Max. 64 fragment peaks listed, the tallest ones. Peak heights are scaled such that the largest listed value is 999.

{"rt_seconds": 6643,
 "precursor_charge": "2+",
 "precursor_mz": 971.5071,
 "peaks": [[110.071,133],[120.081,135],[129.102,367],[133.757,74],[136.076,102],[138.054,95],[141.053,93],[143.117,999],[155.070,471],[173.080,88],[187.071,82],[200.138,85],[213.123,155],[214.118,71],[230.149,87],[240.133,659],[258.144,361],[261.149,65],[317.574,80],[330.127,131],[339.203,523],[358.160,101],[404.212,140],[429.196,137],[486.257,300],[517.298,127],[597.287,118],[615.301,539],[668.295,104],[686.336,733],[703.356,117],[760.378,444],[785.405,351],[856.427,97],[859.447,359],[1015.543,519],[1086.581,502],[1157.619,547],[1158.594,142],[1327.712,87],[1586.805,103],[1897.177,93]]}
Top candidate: (cam)-LSVEEAVAAGVVGGEIQEK
Reliability: 0.75
Lower-ranked matches: anything else 0.25
Marked peaks:
404.212 y3
517.298 y4
703.356 y6
760.378 y7
859.447 y8
1015.543 y10
1086.581 y11
1157.619 y12
1327.712 y14
258.144 b2
486.257 b4
615.301 b5
686.336 b6
785.405 b7
856.427 b8
129.102 y1-H2O
240.133 b2-H2O
339.203 b3-H2O
597.287 b5-H2O
143.117 a1
230.149 a2
187.071 internal GE
214.118 internal VGG
330.127 internal EEA
358.160 internal VEE
429.196 internal VEEA

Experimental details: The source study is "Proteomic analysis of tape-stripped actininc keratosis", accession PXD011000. Source species: Homo sapiens. Conditions of this sample: material: tape-stripped skin stratum corneum; clinical group: actinic keratosis. The protease used was trypsin. Instrument and fragmentation method: Q Exactive, HCD.